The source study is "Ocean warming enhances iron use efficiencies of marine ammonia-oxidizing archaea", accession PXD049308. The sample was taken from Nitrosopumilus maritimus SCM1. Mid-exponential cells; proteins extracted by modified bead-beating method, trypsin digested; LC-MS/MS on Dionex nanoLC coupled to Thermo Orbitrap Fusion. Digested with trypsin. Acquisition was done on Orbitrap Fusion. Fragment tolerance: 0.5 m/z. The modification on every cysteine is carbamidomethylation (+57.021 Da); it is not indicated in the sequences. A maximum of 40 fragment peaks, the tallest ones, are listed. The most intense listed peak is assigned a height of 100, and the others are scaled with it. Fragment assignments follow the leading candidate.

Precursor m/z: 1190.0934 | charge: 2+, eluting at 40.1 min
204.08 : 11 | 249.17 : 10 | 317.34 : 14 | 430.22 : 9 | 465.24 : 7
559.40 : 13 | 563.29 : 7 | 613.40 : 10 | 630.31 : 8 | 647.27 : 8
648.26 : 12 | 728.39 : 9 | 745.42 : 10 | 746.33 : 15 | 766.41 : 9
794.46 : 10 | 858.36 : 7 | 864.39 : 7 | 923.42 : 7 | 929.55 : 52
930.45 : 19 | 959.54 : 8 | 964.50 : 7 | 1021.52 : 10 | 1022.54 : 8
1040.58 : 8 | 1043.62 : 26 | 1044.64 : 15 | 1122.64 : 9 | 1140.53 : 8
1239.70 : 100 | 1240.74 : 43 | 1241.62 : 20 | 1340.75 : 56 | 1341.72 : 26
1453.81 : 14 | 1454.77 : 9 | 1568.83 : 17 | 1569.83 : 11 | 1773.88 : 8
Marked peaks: y2 204.08, a2 249.17, y3 317.34, y4 430.22, a4 465.24, y5 559.40, b6-17 647.27, y7-17 728.39, y7 745.42, b7-17 794.46, y16(2+) 858.36, y9 929.55, y9 isotope 930.45, b9-18 1021.52, y10 1043.62, y10 isotope 1044.64, b10-18 1122.64, b10 1140.53, y12 1239.70, y12 isotope 1240.74, y13 1340.75, y13 isotope 1341.72, y14 1453.81, y14 isotope 1454.77, y15 1568.83, y15 isotope 1569.83
Possible peptides: {"YLSENGFDITPVNPSADEILGK": 0.99}
Mods: none | Calculated monoisotopic mass: 2378.1642 Da | Precursor error: +3.4 ppm | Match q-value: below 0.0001 | Protein: CoA-binding domain protein (Nmar_0982, A9A3E6) | Residues: 39-60 | Organism: Nitrosopumilus maritimus | Observed mass: 2378.172 Da